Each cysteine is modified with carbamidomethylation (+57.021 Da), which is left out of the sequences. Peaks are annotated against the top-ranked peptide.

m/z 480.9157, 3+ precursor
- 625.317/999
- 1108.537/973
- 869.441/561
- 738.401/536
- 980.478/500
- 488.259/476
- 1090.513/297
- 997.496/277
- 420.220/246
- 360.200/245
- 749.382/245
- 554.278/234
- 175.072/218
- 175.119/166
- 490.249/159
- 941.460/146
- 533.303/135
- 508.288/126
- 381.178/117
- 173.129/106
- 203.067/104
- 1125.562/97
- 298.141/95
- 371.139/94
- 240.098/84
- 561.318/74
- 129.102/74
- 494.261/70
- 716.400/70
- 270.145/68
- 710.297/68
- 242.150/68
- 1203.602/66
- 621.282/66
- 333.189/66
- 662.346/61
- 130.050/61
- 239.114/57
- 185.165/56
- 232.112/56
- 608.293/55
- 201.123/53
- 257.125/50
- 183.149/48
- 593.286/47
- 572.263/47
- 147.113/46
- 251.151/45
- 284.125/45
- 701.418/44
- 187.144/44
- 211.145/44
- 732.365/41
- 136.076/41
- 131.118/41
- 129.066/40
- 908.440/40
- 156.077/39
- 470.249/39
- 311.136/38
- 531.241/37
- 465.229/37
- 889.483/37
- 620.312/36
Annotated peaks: y(1) +R = 175.12, y(3) +GT = 333.19, y(4) +S = 420.22, y(5) +I = 533.30, y(6) +E = 662.35, y(7) +S = 749.38, b(2) +LP = 211.15, b(5) +PAD = 494.26, b(9) = 908.44, a(2) = 183.15, int(PAD) = 284.13, int(PPAD) = 381.18
Peptide call: LPPADPTSEISGTR
Confidence in the match: 0.99
Modified residues: none
Molecular formula: C61H101N17O23
Matched intensity: 14%
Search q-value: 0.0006
Source protein: Dihydrolipoyllysine-residue succinyltransferase component of 2-oxoglutarate dehydrogenase complex, mitochondrial (g.42201, A0A1B6GT63)
Protein positions: 238-251
Measured neutral mass: 1439.725 Da
Residues whose order the peaks leave open: L1-P2, P3-D5, P6-T7, G12-T13
Probably mixed in: DSLQQMLHQGQR/3 at m/z 480.91, with b(2) = 203.07, y(3) = 360.20, y(4) = 488.26, y(5) = 625.32, y(6) = 738.40, y(7) = 869.44, y(8) = 997.50, y(9) = 1125.56

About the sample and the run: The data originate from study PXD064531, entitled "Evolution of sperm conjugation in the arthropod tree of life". Protease used: trypsin. The mass spectrometer was Orbitrap Fusion Lumos.